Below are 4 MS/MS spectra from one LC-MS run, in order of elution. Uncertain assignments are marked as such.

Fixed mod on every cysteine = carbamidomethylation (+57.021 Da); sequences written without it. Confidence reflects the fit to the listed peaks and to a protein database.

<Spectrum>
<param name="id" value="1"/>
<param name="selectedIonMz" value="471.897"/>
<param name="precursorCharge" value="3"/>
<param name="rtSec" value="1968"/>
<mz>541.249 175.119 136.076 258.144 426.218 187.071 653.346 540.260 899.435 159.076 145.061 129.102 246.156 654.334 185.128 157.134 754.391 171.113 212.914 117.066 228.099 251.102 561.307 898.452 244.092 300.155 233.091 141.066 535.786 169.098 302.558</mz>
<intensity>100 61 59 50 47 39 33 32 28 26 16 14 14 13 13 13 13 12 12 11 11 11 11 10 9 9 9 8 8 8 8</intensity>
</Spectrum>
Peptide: SGLADAGSTLN(deam)GGHR, 0.95
Interpreted peaks: 175.119 (y1) | 426.218 (y4) | 541.249 (y5) | 654.334 (y6) | 899.435 (y9) | 145.061 (b2) | 258.144 (b3) | 117.066 (a2) | 157.134 (LA-28 internal) | 159.076 (AD-28 internal) | 171.113 (GL internal) | 185.128 (LA internal) | 187.071 (AD internal) | 244.092 (DAG internal) | 300.155 (LAD internal)

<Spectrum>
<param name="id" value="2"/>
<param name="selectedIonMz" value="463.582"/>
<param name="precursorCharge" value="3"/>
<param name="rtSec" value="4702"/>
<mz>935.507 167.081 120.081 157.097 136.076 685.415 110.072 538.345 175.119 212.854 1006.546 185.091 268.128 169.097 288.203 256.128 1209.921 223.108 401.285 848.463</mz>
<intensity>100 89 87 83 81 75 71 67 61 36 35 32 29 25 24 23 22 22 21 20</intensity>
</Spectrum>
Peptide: PSTPASYFHLLR, 0.99
Interpreted peaks: 175.119 (y1) | 288.203 (y2) | 401.285 (y3) | 538.345 (y4) | 685.415 (y5) | 935.507 (y7) | 1006.546 (y8) | 185.091 (b2) | 167.081 (b2-18) | 268.128 (b3-18) | 157.097 (a2) | 169.097 (PA internal) | 256.128 (PAS internal) | 110.072 (imm. H) | 120.081 (imm. F) | 136.076 (imm. Y)

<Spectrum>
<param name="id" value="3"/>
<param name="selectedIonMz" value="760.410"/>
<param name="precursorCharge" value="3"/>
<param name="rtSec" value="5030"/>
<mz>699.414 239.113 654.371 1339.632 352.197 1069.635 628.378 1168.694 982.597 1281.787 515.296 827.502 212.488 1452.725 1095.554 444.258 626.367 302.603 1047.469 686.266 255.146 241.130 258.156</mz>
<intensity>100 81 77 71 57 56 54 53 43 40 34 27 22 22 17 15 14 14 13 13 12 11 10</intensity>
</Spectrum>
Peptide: not identified

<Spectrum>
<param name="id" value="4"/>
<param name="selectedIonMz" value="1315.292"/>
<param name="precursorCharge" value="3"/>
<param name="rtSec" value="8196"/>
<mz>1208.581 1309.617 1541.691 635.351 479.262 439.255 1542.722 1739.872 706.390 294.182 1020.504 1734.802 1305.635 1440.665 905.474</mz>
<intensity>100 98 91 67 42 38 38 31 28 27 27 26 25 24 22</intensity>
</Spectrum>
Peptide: GYVSFKPNPEWWGDAPLLDEVTMTGMDAQAGVNAFK picked at isotope +2, 0.90
Interpreted peaks: 294.182 (y2) | 479.262 (y4) | 635.351 (y6) | 706.390 (y7) | 905.474 (y9) | 1020.504 (y10) | 1208.581 (y12) | 1309.617 (y13) | 1440.665 (y14) | 1541.691 (y15) | 1305.635 (b11) | 1734.802 (b15) | 439.255 (PLLD internal)

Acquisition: The sample material stems from Microbacterium sp. Conditions of this sample: strain: Viu2A. The protein sample was treated with trypsin for digestion. Mass spectrometer: Q Exactive HF.